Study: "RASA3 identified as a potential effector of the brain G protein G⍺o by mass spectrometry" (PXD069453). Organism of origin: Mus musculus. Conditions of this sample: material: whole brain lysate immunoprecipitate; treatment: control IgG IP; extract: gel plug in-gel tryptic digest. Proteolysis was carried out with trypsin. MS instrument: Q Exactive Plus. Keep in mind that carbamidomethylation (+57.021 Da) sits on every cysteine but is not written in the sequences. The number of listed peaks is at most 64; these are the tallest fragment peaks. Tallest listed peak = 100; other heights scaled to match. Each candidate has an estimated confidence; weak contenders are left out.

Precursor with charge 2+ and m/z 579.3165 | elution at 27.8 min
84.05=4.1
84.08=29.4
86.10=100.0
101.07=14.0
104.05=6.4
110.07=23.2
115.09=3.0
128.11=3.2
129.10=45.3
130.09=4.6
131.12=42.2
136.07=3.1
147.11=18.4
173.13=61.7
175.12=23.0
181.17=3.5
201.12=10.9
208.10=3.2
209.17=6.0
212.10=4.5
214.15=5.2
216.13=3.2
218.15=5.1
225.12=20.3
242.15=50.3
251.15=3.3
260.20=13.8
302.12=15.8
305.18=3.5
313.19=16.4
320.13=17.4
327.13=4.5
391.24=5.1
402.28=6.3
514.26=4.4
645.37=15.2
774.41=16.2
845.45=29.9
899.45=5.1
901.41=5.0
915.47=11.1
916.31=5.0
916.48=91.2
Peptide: LQAAENEKVR
Match probability: 99%
Monoisotopic mass: 1156.6200 Da
Intensity explained: 57%
Backbone bonds with an ion: 6 of 9
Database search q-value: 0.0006
Taxon: Mus musculus
Order not shown by the fragments: L1-Q2, N6-E7, K8-V9
Fragment ions: imm. E-H2O (84.05); imm. K-NH3 (84.08); imm. L/I (86.10); imm. Q (101.07); y1 (175.12); a2 (214.15); b2-NH3 (225.12); b2 (242.15); b3 (313.19); y3 (402.28); y9-NH3++ (514.26); y5 (645.37); y6 (774.41); y7 (845.45); y8-NH3 (899.45); y8 (916.48)